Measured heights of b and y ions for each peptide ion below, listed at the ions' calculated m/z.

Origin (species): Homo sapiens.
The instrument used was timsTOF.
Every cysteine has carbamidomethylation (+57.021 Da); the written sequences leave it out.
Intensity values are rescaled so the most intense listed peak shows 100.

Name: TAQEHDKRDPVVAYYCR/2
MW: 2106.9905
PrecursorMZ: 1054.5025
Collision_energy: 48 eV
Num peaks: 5
682.279 100 b6
966.475 50 b8
1027.503 29 y8
1081.502 34 b9
1376.692 10 b12

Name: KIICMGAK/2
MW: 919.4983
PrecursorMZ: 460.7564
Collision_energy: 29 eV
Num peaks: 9
275.171 35 y3
406.212 54 y4
515.301 90 b4
566.242 45 y5
646.341 36 b5
679.327 100 y6
703.363 64 b6
774.400 58 b7
792.411 45 y7

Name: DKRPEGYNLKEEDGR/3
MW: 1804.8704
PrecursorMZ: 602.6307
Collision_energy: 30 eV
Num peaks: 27
347.167 23 y3
367.177 58 y6++
400.230 39 b3
423.709 39 b7++
423.719 22 y7++
476.210 29 y4
480.730 96 b8++
480.741 46 y8++
497.283 54 b4
537.272 39 b9++
562.273 25 y9++
590.783 25 y10++
601.320 39 b10++
605.253 100 y5
626.326 6 b5
665.841 57 b11++
683.347 27 b6
703.831 36 y12++
730.362 27 b12++
733.348 90 y6
781.882 23 y13++
787.876 47 b13++
846.410 16 b7
846.432 28 y7
960.453 10 b8
960.474 42 y8
1073.537 29 b9

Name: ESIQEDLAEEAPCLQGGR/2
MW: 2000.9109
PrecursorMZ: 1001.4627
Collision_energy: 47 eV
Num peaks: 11
458.225 64 b4
587.267 87 b5
787.388 40 y7
815.378 59 b7
858.425 43 y8
886.415 48 b8
987.468 94 y9
1015.458 56 b9
1116.510 100 y10
1300.631 26 y12
1415.658 20 y13

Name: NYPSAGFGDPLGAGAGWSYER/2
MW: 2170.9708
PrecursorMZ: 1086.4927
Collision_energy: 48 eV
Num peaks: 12
375.166 40 b3
462.198 79 b4
533.235 48 b5
554.257 63 y4
590.257 20 b6
737.325 45 b7
797.358 23 y6
909.374 42 b9
925.416 48 y8
1053.475 59 y10
1176.532 24 b12
1263.612 100 y12

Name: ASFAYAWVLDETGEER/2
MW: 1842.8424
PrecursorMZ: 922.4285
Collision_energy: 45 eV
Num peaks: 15
306.145 49 b3
377.182 100 b4
490.226 61 y4
540.245 63 b5
591.273 51 y5
611.282 64 b6
720.316 54 y6
797.362 63 b7
835.343 75 y7
896.430 62 b8
948.427 30 y8
1009.514 77 b9
1047.495 73 y9
1233.575 46 y10
1304.612 9 y11

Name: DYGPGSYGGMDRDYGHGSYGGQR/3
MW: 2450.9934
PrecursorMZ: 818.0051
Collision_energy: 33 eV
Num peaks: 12
431.202 100 y8++
667.316 84 y6
724.337 30 y7
740.289 29 b7
856.863 100 y16++
861.396 69 y8
864.839 25 b16++
938.395 77 y17++
981.911 54 y18++
985.372 82 b10
1010.422 21 y19++
1058.948 81 y20++